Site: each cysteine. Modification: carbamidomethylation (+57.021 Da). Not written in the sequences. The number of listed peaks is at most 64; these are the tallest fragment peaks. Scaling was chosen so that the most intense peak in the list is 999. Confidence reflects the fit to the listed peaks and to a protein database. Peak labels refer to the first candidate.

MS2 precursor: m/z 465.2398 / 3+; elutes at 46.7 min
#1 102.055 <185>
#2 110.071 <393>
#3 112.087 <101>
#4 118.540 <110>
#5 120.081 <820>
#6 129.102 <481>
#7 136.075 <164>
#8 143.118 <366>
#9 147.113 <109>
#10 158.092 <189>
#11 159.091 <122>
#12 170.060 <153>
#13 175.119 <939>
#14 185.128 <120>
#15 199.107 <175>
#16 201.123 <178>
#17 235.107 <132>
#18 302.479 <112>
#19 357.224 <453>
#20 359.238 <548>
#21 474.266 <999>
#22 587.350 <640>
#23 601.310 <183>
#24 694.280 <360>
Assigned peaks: 175.119 = y(1) +R, 359.238 = y(3) +LA, 474.266 = y(4) +D, 587.350 = y(5) +I, 694.280 = b(7), 158.092 = y(1)-NH3, 102.055 = a(1), 185.128 = internal LA, 110.071 = imm H, 112.087 = imm R-NH3
Peptide: ETHGPDGIIDLAR [90%]
Formula: C59H96N18O21; Error: -1.6 ppm; Bond coverage: 5 of 12; Residues the ladder does not order: E1-G7, L11-A12

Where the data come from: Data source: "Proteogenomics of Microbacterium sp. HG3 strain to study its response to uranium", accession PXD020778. The analysed material came from Microbacterium sp. Conditions of this sample: strain: HG3. Proteolysis was carried out with trypsin. Instrument used: Q Exactive HF.